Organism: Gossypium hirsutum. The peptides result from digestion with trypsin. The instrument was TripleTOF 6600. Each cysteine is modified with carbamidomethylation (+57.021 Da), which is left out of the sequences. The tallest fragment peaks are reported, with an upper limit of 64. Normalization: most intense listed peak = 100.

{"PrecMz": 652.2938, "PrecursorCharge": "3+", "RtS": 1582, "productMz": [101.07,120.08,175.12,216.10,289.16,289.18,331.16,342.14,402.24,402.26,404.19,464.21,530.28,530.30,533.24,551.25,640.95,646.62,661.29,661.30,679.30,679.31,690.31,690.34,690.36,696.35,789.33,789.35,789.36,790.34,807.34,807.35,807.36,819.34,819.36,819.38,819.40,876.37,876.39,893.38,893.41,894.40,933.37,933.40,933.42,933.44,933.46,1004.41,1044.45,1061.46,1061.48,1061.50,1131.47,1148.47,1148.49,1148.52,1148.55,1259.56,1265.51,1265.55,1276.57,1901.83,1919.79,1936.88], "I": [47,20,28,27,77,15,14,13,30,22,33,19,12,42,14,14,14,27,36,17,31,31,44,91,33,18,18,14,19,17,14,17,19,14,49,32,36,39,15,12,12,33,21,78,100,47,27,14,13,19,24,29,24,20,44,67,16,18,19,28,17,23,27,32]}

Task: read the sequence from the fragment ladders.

The precursor ion (m/z 652.2938, charge 3+) has a neutral mass of 1953.860 Da.

y ladder (C-terminus first), start = water + proton (19.018):
y1 175.12: +156.10 = R
y2 289.16: +114.04 = N
y3 402.24: +113.08 = L/I
y4 530.30: +128.06 = Q
y5 690.34: +160.04 = C(+57.02)
y6 819.38: +129.04 = E
y7 933.42: +114.04 = N
y8 1061.48: +128.06 = Q
y9 1148.52: +87.04 = S
y10 1276.57: +128.05 = Q
Last y ion to MH+: 678.30 = a stretch of undetermined residues

In the b series, reading runs from the N-terminus and begins at a proton (1.007):
b(n) 464.21: +463.20 = a stretch of undetermined residues
b(n) 551.25: +87.04 = S
b(n) 679.31: +128.06 = Q
b(n) 807.36: +128.05 = Q
b(n) 894.40: +87.04 = S
b(n) 1265.55: +371.15 = a stretch of undetermined residues

The steps fix [463.20 Da]SQQSQNECQLNR, where a mass stands for residues that they leave open. L stands for leucine or isoleucine, which have the same mass.

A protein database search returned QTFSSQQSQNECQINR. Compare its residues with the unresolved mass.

The gap of 463.20 is QTFS, calculated 463.207.
The whole peptide comes to 1953.860 Da, against 1953.860 measured.

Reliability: confident
Identified fragments:
- a1, 101.07
- imm. F, 120.08
- y1, 175.12
- y2, 289.16
- y3, 402.24
- b4, 464.21
- y4, 530.30
- b5-H2O, 533.24
- b5, 551.25
- precursor-NH3³⁺, 646.62
- b6-H2O, 661.29
- b6, 679.31
- y5, 690.34
- b7-H2O, 789.35
- b7-NH3, 790.34
- b7, 807.36
- y6, 819.38
- b8-H2O, 876.39
- b8, 894.40
- y7, 933.42
- y8-NH3, 1044.45
- y8, 1061.48
- y9-NH3, 1131.47
- y9, 1148.52
- y10-NH3, 1259.56
- b11, 1265.55
- y10, 1276.57